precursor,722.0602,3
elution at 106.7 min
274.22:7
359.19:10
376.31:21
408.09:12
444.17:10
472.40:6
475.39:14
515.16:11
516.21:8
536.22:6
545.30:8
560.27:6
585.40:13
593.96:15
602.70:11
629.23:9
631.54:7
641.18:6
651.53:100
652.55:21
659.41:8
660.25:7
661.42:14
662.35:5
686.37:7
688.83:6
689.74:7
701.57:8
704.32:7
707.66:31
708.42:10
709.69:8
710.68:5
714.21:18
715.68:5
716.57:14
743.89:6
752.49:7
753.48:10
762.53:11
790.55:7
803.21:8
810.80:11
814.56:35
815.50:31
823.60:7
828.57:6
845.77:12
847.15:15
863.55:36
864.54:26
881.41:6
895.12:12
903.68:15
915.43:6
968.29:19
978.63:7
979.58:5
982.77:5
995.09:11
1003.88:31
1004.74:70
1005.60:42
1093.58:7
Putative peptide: (+229.16)-ELIENSRDDTTWVK(+229.16) - 99%
Modifications: a TMT 6/10/11-plex tag on the N-terminus and a TMT 6/10/11-plex tag on K14
Formula: C89[13C]8H156N22[15N]2O31
Bond coverage: 12 of 13
Organism: Homo sapiens
Stretches of unproven order: E4-N5
Assignments:
ion	m/z
b1	359.19
y1	376.31
b2	472.40
y2	475.39
b3	585.40
b8^2	593.96
y13^3	602.70
b9^2	651.53
y3	661.42
y3 M+1	662.35
b11^2	752.49
y4	762.53
y11^2	790.55
b5	828.57
b12^2	845.77
y12^2	847.15
y5	863.55
y5 M+1	864.54
b13^2	895.12
y13^2	903.68
b6	915.43
y6	978.63
y6 M+1	979.58
y7	1093.58

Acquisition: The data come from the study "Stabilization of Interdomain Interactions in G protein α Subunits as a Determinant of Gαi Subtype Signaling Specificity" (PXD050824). The material is from Homo sapiens. Proximity-labeling proteomics compared the interaction partners of the closely related G protein subunits Gαi1 and Gαi2 to explain why Gαi1 engages targets such as PDZ-RhoGEF more strongly. Labeled proteins were digested on bead, multiplexed with TMT 11-plex and fractionated, so each run mixes all conditions. The protease used was trypsin. Fragmentation by CID; spectra measured on Orbitrap Fusion. MS2 resolution: low (0.5 m/z tolerance).